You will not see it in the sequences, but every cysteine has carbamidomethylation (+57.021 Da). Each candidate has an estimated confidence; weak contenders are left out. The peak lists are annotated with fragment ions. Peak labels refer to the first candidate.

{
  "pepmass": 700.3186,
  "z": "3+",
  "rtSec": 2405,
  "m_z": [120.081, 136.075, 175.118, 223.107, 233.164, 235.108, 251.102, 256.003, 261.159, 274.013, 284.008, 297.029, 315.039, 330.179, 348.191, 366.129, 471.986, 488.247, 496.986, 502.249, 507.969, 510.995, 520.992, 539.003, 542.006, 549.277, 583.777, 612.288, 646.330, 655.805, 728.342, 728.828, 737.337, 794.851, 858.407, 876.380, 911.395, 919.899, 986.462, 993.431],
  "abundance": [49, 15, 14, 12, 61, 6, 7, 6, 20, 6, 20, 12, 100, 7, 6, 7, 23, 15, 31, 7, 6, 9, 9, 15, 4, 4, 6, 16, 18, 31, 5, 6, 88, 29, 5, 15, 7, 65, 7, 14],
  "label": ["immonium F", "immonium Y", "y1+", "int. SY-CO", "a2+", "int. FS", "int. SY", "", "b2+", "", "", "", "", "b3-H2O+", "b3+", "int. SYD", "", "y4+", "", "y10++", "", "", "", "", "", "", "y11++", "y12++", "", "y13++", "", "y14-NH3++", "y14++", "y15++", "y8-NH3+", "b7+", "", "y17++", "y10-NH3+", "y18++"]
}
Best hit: IFSYDYSGYGASSGRPSER (confidence 99%)
Modified residues: none
Calculated mass: 2097.9392 Da
Error: -2.5 ppm
Bond coverage: 11 of 18
Taxon: Homo sapiens
Residues the ladder does not order: G10-R15, P16-E18

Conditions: This one is from Homo sapiens. Note that fragmentation was by HCD.